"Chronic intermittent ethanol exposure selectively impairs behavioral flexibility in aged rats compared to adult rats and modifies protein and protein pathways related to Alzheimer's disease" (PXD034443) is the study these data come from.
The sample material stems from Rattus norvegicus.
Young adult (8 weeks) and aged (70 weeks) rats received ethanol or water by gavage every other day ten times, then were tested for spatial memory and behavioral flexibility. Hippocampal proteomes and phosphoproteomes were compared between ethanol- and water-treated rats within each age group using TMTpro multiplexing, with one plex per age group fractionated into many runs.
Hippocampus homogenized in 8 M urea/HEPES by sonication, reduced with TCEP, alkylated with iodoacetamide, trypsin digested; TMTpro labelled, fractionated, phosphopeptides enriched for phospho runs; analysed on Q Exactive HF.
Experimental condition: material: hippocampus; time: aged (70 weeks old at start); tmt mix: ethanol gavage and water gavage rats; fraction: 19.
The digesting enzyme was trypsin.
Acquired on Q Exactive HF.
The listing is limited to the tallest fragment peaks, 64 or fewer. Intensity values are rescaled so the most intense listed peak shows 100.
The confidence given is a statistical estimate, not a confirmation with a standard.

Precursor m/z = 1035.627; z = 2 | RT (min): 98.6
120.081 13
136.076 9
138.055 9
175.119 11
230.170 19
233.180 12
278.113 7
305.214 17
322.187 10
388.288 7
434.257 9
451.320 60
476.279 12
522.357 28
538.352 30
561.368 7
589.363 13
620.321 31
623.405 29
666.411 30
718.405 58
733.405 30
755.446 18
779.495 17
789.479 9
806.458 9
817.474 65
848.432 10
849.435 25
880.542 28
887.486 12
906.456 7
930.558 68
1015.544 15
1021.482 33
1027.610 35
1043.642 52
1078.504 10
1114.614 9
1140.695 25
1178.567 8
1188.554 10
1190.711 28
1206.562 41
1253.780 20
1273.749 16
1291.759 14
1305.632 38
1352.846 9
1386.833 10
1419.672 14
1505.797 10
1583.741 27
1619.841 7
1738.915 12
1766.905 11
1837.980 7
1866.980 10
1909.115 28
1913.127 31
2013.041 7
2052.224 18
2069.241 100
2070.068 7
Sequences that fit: {"(tmtpro)-GNLEVLLFTIQSK(tmtpro)": "almost certain"}
Modifications: a TMTpro tag on the N-terminus and a TMTpro tag on K13 | Theoretical neutral mass: 2069.2382 Da | Intensity explained: 46% | Bonds covered: 11 of 12 | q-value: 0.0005 | Precursor neutral mass: 2069.239 Da
Fragment ions: y1+ 451.320; y2+ 538.352; y3+ 666.411; y4+ 779.495; y5+ 880.542; y6+ 1027.610; y7+ 1140.695; y8+ 1253.780; y9+ 1352.846; b2+ 476.279; b3+ 589.363; b4+ 718.405; b5+ 817.474; b6+ 930.558; b7+ 1043.642; b8+ 1190.711; b9+ 1291.759; y11-NH3++ 789.479; b9-H2O+ 1273.749; b10-H2O+ 1386.833; a3+ 561.368; imm. F 120.081; cleaved tag 305.214